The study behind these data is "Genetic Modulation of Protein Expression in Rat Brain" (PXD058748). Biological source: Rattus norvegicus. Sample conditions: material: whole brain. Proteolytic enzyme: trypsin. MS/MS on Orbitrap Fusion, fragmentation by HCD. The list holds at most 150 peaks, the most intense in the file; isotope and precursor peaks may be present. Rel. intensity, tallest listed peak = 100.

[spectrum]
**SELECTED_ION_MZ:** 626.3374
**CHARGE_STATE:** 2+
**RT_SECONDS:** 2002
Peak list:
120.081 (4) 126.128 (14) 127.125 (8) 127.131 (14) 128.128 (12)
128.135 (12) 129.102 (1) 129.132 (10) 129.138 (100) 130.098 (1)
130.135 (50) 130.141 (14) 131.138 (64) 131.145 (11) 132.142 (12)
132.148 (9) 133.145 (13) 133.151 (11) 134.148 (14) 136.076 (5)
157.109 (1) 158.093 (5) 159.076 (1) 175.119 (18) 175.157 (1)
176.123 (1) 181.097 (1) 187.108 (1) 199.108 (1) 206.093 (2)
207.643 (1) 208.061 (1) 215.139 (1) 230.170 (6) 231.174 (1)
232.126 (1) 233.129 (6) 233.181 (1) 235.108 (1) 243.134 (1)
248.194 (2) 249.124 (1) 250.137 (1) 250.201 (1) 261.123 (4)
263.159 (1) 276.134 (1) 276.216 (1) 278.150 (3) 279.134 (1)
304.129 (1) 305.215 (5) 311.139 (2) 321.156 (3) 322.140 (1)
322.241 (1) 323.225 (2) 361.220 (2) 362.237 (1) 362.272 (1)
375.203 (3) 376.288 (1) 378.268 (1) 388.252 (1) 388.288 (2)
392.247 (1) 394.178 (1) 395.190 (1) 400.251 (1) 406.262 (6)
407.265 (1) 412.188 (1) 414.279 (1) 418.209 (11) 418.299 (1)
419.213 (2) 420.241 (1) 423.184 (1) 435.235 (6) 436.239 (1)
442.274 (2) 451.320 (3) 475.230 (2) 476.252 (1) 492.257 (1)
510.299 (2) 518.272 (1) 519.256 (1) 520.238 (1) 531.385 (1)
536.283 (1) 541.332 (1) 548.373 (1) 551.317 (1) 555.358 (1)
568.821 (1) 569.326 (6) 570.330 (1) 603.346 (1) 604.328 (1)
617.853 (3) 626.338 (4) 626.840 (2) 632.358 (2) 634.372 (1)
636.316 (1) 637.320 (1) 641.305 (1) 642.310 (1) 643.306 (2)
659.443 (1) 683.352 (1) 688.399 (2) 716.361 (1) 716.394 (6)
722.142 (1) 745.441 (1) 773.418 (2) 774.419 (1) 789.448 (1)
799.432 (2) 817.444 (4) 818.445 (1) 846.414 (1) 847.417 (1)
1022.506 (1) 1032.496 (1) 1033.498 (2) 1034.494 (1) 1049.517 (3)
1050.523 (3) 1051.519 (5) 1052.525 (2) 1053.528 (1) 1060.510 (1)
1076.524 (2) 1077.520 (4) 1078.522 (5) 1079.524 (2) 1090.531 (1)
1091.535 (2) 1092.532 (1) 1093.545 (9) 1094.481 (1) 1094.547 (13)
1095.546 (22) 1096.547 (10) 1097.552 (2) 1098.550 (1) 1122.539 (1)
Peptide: (+304.21)-TYFTPYR
How sure: 98%
Modified residues: a TMTpro tag on the N-terminus | Monoisotopic mass: 1250.6620 Da | Share of listed intensity explained: 71% | Bond coverage: 5 of 6 | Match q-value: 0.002 | Precursor neutral mass: 1250.660 Da
Assigned peaks: 120.081 = Imm-F; 126.128 = tag reporter; 127.125 = tag reporter; 127.131 = tag reporter; 128.128 = tag reporter; 128.135 = tag reporter; 129.132 = tag reporter; 129.138 = tag reporter; 130.135 = tag reporter; 130.141 = tag reporter; 131.138 = tag reporter; 131.145 = tag reporter; 132.142 = tag reporter; 132.148 = tag reporter; 133.145 = tag reporter; 133.151 = tag reporter; 134.148 = tag reporter; 136.076 = Imm-Y; 157.109 = y1-H2O; 158.093 = y1-NH3; 175.119 = y1; 176.123 = y1 M+1; 305.215 = whole tag; 321.156 = y2-NH3; 378.268 = a1; 394.178 = int(YFT-H2O); 406.262 = b1; 407.265 = b1 M+1; 412.188 = int(YFT); 418.209 = y3-NH3; 419.213 = y3-NH3 M+1; 435.235 = y3; 436.239 = y3 M+1; 518.272 = y4-H2O; 519.256 = y4-NH3; 536.283 = y4; 541.332 = a2; 551.317 = b2-H2O; 569.326 = b2; 570.330 = b2 M+1; 626.338 = precursor++; 626.840 = precursor++ M+1; 683.352 = y5; 688.399 = a3; 716.394 = b3; 789.448 = a4; 799.432 = b4-H2O; 817.444 = b4; 818.445 = b4 M+1; 846.414 = y6; 847.417 = y6 M+1